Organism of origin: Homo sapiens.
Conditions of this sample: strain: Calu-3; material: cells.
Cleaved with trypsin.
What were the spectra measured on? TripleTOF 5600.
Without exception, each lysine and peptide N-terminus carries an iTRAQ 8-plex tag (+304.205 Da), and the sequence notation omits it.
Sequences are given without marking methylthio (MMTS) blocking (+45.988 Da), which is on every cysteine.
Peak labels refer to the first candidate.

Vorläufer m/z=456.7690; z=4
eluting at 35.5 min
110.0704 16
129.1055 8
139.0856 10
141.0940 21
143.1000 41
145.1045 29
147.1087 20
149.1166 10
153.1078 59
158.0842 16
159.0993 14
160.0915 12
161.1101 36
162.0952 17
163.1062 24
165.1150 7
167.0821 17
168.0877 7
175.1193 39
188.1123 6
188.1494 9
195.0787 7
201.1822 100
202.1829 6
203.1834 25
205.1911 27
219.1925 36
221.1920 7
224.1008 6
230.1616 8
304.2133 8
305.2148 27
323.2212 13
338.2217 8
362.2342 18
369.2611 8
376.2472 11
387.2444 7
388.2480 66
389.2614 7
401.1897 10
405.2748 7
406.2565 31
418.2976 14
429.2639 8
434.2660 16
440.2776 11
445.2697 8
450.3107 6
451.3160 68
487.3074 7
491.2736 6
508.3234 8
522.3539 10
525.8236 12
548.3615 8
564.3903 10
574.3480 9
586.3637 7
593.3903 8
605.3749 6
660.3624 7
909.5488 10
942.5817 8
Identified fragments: {"175.1193": "y1", "305.2148": "cleaved tag", "406.2565": "b1", "525.8236": "y6 2+", "574.3480": "y7 2+", "660.3624": "y9 2+"}
Candidate peptides:
1. TVDGPSGKLWR (good, 90%)
Modifications: only the fixed ones
Elemental formula: C68[13C]14H134N22[15N]2O22
Precursor error: -2.5 ppm
Matched intensity: 11%
Bond coverage: 5 of 10
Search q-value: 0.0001
Precursor neutral mass: 1823.047 Da